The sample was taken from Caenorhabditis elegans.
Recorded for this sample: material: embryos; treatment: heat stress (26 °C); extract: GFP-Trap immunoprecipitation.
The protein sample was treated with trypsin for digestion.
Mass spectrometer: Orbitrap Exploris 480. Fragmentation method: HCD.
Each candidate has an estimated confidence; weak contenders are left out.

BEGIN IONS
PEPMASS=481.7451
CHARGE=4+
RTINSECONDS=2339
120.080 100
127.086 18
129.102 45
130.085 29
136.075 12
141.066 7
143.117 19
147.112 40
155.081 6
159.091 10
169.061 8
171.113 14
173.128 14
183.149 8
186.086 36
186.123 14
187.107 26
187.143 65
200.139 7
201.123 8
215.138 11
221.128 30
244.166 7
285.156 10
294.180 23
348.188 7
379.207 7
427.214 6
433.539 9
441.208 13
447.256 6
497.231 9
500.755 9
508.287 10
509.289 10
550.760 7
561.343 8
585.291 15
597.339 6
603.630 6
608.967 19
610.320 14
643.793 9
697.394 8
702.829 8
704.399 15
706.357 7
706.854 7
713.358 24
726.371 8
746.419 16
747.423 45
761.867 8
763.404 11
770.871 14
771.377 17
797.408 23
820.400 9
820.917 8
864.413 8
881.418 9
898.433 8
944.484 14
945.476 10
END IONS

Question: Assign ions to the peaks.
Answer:
147.112: y1
294.180: y2
597.339: y5
726.371: y6
797.408: y7
944.484: y8
706.357: y12(2+)
770.871: y13(2+)
820.400: y14(2+)
585.291: y15(3+)
608.967: y16(3+)
171.113: b2
285.156: b3
129.102: y1-18
130.085: y1-17
761.867: y13-18(2+)
143.117: a2
120.080: immonium F
706.854: y12(2+) isotope
771.377: y13(2+) isotope

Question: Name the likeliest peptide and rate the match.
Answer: VANVEKDSHFAEGFVFK (secure, 99%)

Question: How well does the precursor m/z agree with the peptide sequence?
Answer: We calculate m/z 481.7454, so the error is -0.7 ppm.

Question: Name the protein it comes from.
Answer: E3 UFM1-protein ligase 1 homolog (ufl-1, Q17750), residues 348 to 364.

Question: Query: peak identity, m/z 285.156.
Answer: m/z 285.156 is identified as b3, representing the first 3 residues (VAN), charge 1+.

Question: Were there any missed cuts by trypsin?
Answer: 1: after K6.